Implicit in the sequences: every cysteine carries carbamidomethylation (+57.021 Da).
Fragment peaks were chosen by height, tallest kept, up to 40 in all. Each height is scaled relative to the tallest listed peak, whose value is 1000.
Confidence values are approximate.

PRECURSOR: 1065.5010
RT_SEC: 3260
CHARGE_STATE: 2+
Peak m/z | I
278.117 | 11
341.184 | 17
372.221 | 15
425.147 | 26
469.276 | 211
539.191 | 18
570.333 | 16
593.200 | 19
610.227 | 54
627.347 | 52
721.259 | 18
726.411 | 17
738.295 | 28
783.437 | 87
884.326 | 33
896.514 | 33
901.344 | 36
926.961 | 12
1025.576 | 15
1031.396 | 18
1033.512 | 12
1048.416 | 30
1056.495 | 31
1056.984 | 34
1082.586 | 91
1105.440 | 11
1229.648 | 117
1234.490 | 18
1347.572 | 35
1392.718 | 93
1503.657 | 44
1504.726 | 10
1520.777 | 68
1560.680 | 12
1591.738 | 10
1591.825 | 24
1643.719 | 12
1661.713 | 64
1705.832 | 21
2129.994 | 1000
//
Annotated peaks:
y(3) +PQK	372.221
y(4) +P	469.276
y(5) +T	570.333
y(6) +G	627.347
y(7) +V	726.411
y(8) +G	783.437
y(9) +I	896.514
y(10) +E	1025.576
y(11) +G	1082.586
y(12) +F	1229.648
y(13) +Y	1392.718
y(14) +Q	1520.777
y(15) +A	1591.825
y(16) +N	1705.832
y(17)(2+) +M[Oxidation]	926.961
b(2) +NY	278.117
b(3) +M[Oxidation]	425.147
b(4) +N	539.191
b(5) +A	610.227
b(6) +Q	738.295
b(7) +Y	901.344
b(8) +F	1048.416
b(9) +G	1105.440
b(10) +E	1234.490
b(11) +I	1347.572
b(13) +GV	1503.657
b(14) +G	1560.680
b(15) +T	1661.713
b(5)-NH3	593.200
b(6)-NH3	721.259
b(7)-NH3	884.326
b(8)-NH3	1031.396
b(15)-H2O	1643.719
prec-H2O(2+)	1056.495
prec-NH3(2+)	1056.984
prec	2129.994
Peptide matches:
1. NYM[Oxidation]NAQYFGEIGVGTPPQK: confident, 99%
Mods: oxidation on M3
Mass error: -0.6 ppm
Bonds covered: 15 of 18
Order taken from the database: N1-Y2, P17-K19

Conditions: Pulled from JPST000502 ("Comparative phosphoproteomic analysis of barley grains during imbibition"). Conditions of this sample: organism: Hordeum vulgare; strain: Golden Promise; material: embryo; extract: phosphopeptide enrichment (HAMMOC, titania). The protease used was trypsin. The instrument used was TripleTOF 5600.